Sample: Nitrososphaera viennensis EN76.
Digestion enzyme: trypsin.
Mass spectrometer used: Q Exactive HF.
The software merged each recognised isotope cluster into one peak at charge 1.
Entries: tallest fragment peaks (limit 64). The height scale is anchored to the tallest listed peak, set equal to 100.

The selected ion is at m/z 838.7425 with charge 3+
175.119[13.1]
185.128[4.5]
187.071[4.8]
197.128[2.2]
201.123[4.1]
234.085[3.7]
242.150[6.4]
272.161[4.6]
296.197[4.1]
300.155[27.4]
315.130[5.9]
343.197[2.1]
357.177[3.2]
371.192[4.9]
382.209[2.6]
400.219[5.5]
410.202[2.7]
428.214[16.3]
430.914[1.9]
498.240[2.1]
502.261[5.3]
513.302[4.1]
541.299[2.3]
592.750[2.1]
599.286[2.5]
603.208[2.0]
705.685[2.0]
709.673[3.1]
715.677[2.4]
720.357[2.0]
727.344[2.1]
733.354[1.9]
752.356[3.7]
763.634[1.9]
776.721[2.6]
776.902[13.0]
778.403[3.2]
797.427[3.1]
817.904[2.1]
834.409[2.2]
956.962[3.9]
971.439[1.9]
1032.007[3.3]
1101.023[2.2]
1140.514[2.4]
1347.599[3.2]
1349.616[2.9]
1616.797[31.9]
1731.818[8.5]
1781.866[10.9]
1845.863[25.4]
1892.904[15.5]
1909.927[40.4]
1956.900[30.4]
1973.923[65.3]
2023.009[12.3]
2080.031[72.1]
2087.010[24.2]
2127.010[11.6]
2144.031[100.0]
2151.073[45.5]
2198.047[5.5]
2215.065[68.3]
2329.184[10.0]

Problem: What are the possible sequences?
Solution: ADIAGIQNDLRPAGFTM[Oxidation]QTHADR
Certainty: firm

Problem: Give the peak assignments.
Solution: {"y1": 175.119, "y4": 498.240, "y5": 599.286, "y6": 727.344, "y12": 1347.599, "y13^2": 752.356, "y14": 1616.797, "y15": 1731.818, "y16": 1845.863, "y17": 1973.923, "y18": 2087.010, "y19": 2144.031, "y20": 2215.065, "y21^3": 776.721, "b2": 187.071, "b3": 300.155, "b4": 371.192, "b5": 428.214, "b6": 541.299, "y13-CH4SO^2": 720.357, "y16-CH4SO": 1781.866, "y17-CH4SO": 1909.927, "y17-NH3": 1956.900, "y18-CH4SO": 2023.009, "y19-CH4SO": 2080.031, "y19-NH3": 2127.010, "y20-CH4SO": 2151.073, "y20-NH3": 2198.047, "b5-H2O": 410.202, "a3": 272.161, "a4": 343.197, "a5": 400.219, "a6": 513.302, "int(IA)": 185.128, "int(IQ)": 242.150, "int(DIAG)": 357.177}